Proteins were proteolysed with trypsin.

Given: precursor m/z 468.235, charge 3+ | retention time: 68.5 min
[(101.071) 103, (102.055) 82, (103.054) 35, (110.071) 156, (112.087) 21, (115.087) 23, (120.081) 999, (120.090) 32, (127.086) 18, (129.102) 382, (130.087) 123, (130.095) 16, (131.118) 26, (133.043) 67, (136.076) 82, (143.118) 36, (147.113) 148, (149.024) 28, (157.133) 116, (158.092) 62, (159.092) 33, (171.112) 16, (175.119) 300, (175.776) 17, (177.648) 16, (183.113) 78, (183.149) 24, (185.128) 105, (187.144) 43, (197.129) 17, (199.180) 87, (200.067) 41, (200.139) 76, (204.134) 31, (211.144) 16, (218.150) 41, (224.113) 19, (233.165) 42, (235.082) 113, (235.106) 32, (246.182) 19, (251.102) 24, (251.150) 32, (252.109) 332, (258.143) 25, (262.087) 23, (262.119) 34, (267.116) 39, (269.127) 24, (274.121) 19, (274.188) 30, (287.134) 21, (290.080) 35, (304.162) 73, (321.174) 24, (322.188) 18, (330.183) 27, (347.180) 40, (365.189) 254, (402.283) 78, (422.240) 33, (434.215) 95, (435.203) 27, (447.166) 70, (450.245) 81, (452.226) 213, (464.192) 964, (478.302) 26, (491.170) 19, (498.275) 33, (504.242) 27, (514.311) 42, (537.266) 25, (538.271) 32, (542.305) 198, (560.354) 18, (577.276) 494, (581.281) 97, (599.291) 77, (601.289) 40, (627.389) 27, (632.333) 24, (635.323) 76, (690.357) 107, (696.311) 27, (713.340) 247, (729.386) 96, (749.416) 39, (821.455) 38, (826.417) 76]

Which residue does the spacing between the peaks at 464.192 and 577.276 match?
Spacing 113.084 -> leucine or isoleucine (L/I), residue mass 113.084.

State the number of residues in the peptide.
Its length is 11 residues.

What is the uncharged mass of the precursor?
Computed: 1401.683 Da. Method: (m/z − 1.00728) × 3.

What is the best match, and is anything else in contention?
NHLSFNLLC[+57.0215]ER
Estimated probability: 99%

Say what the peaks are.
{"immonium F": 120.081, "y3": 464.192, "y4": 577.276, "b2": 252.109, "y1": 175.119, "b3": 365.189, "b6": 713.340, "b4": 452.226, "immonium H": 110.071, "b2-NH3": 235.082, "y5": 690.357, "b5-H2O": 581.281, "b4-H2O": 434.215, "immonium E": 102.055, "b5": 599.291, "b7": 826.417, "y2": 304.162, "y3-NH3": 447.166, "immonium C(cam)": 133.043, "y1-NH3": 158.092, "b3-H2O": 347.180, "int(C[+57.0215]E)": 290.080, "int(FN)": 262.119, "int(HL)": 251.150, "int(SF)": 235.106, "b6-NH3": 696.311, "b4-NH3": 435.203, "int(C[+57.0215]E-CO)": 262.087, "y2-NH3": 287.134, "immonium R-NH3": 112.087, "a2": 224.113, "int(LC[+57.0215])": 274.121}

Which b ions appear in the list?
b2, b3, b4, b5, b6 and b7.